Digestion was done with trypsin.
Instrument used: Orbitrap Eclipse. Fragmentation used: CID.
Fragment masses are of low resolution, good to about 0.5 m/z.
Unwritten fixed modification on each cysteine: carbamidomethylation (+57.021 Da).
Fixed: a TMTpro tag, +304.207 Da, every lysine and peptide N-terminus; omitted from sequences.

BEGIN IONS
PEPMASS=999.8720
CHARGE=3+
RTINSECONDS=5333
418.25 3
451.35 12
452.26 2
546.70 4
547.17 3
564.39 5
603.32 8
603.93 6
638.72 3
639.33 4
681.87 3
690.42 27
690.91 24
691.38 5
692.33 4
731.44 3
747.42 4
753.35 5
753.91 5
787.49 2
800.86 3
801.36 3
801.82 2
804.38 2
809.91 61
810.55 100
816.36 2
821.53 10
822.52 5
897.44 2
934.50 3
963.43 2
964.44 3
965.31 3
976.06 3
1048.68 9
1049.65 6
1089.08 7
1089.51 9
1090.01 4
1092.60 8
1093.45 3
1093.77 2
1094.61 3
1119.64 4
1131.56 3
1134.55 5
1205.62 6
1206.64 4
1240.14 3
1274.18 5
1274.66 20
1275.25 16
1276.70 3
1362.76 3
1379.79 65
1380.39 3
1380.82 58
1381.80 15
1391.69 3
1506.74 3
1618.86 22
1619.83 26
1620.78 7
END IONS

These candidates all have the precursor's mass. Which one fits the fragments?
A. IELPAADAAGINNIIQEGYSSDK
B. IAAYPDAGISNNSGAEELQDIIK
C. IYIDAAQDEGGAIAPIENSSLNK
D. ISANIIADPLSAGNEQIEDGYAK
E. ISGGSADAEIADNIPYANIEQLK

Option: E; peptide: ISGGSADAEIADNIPYANIEQLK. Matched b and y ions per candidate: 6 for A, 10 for B, 5 for C, 3 for D and 19 for E.

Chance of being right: 99%
Peak annotations: b1 418.25, y1 451.35, y1 isotope 452.26, y2 564.39, b10²⁺ 603.32, y9²⁺ 690.42, b13²⁺ 753.35, b14²⁺ 809.91, y4 821.53, y4 isotope 822.52, y5 934.50, b8 963.43, y6 1048.68, y6 isotope 1049.65, b19²⁺ 1089.51, b9 1092.60, b9 isotope 1093.45, y7 1119.64, b10 1205.62, b10 isotope 1206.64, b22²⁺ 1274.18, b11 1276.70, y9-NH3 1362.76, y9 1379.79, b12 1391.69, b14 1618.86, b14 isotope 1619.83